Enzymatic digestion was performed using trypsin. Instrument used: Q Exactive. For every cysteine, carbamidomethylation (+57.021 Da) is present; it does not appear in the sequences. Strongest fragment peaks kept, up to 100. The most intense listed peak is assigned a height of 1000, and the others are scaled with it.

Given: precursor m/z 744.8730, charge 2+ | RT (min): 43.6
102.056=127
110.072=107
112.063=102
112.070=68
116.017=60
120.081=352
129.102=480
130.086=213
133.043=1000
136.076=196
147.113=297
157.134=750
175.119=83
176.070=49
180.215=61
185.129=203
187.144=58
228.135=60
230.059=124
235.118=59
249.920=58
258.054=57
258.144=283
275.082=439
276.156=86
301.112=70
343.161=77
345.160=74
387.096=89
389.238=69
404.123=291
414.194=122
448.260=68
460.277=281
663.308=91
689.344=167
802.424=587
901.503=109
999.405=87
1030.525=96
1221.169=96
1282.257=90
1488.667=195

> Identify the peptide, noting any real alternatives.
{"AICNEVLNDAIEK": 0.99}

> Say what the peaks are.
- imm. E, 102.06
- y1-18, 129.10
- y1-17, 130.09
- imm. C(cam), 133.04
- y1, 147.11
- a2, 157.13
- b2, 185.13
- int LN, 228.14
- y2-18, 258.14
- int CN, 275.08
- y2, 276.16
- int NDA, 301.11
- int NEV, 343.16
- b3, 345.16
- y3, 389.24
- int CNE, 404.12
- y4, 460.28
- y6, 689.34
- y7, 802.42
- y8, 901.50
- y9, 1030.53

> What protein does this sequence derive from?
endopeptidase La (TPE_2714, S6A5A0, Treponema pedis), residues 539 to 551.

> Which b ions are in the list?
b2 and b3.

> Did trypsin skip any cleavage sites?
No site was missed.

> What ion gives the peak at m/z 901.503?
The m/z 901.503 peak is y8, meaning the last 8 residues (VLNDAIEK), charge 1+.